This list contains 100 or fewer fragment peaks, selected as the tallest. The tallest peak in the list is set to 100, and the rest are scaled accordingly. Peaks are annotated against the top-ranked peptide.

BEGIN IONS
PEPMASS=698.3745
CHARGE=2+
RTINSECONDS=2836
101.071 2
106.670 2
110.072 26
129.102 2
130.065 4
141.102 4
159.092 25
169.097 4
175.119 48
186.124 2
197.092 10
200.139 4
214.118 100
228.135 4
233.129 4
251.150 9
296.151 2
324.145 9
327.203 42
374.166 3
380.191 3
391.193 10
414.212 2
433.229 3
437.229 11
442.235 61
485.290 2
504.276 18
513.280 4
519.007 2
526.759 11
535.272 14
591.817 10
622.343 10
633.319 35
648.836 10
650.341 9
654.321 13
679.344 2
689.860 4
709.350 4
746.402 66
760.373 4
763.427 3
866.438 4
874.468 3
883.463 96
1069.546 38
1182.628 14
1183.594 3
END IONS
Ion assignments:
  175.119 y1 +R
  391.193 y3 +TD
  504.276 y4 +I
  633.319 y5 +E
  746.402 y6 +L
  883.463 y7 +H
  442.235 y7++
  1069.546 y8 +W
  535.272 y8++
  1182.628 y9 +L
  591.817 y9++
  648.836 y10++ +N
  214.118 b2 +VN
  327.203 b3 +L
  513.280 b4 +W
  650.341 b5 +H
  763.427 b6 +L
  374.166 y3-NH3
  866.438 y7-NH3
  433.229 y7-H2O++
  526.759 y8-NH3++
  197.092 b2-NH3
  186.124 a2
  485.290 a4
  622.343 a5
  689.860 prec-NH3++
  200.139 int(NL-CO)
  228.135 int(NL)
  251.150 int(HL)
  296.151 int(WH-CO)
  324.145 int(WH)
  380.191 int(HLE)
  414.212 int(NLW)
  437.229 int(LWH)
  110.072 imm(H)
  159.092 imm(W)
Proposed peptide: VNLWHLEITDR
Chance of being right: 0.99
Modifications: none | Calculated monoisotopic mass: 1394.7306 Da | Mass error: +2.7 ppm | Explained intensity: 93% | Bonds covered: 9 of 10 | Observed mass: 1394.734 Da | Order not shown by the fragments: T9-D10

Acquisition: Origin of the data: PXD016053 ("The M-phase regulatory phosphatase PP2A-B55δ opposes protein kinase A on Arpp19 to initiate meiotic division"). The sample was sourced from Xenopus laevis. The study asks which phosphatase dephosphorylates Arpp19 at serine 109 to release Xenopus oocytes from prophase arrest in response to progesterone, and identifies PP2A-B55δ. Proteomic analysis by LC-MS/MS was used in support of this work. Protein cleavage by trypsin. Source instrument: Q Exactive Plus.